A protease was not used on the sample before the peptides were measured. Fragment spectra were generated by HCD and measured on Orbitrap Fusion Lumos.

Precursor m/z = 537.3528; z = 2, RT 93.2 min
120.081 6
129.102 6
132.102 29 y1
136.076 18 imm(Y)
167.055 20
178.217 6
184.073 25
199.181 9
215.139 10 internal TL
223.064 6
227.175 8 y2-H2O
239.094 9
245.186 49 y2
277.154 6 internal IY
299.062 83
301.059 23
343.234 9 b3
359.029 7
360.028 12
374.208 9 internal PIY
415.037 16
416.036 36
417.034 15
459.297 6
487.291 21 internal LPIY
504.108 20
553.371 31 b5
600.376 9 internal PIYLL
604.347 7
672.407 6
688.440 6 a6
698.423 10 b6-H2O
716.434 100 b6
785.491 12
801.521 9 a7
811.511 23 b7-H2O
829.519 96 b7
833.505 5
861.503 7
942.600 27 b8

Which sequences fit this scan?
KTLPIYLLL, firm, 99%

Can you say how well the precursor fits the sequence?
The mass error is +1.3 ppm, as the calculated m/z is 537.3521.

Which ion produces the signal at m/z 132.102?
m/z 132.102 represents y1, namely the last residue (L), charge 1+.

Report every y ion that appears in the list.
y1 and y2.